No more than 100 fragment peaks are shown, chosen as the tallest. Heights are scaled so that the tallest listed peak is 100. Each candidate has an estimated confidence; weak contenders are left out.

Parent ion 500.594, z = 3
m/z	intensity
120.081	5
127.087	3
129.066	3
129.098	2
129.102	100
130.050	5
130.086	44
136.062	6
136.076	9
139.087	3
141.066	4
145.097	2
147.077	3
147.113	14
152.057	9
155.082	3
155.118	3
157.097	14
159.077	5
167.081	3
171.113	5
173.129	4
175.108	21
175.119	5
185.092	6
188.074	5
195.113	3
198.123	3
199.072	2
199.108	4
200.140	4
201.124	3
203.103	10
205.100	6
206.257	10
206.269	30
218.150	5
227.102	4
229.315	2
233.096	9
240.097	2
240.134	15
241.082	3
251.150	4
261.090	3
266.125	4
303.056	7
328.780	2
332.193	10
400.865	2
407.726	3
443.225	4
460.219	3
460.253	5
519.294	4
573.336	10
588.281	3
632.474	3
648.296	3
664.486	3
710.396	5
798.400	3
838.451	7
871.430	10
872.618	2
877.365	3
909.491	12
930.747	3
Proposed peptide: TTMEKAGAHLQGGAK
Certainty: 99%
Elemental formula: C62H106N20O21S; Matched intensity: 52%; Cleavages seen: 10 of 14; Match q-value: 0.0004; Organism: Homo sapiens; Precursor neutral mass: 1498.760 Da; Peptide ends: one end was not made by the enzyme
Peak identities:
y1 147.113
y2 218.150
y4 332.193
y5 460.253
y6 573.336
y7 710.396
y9 838.451
y10 909.491
y11++ 519.294
b2 203.103
y1-H2O 129.102
y1-NH3 130.086
y2-H2O 200.140
y2-NH3 201.124
y5-NH3 443.225
b2-H2O 185.092
a2 175.108
GAH internal 266.125
MEKA internal 460.219

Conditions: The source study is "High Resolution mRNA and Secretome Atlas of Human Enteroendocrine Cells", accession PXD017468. Sample origin: Homo sapiens. Conditions of this sample: material: organoid conditioned medium; treatment: forskolin; dose: 10 µM; time: 24 h secretion after 5 days differentiation; extract: 10 kDa filtrate, endogenous peptides. enzyme=trypsin. Acquired on Q Exactive HF with HCD.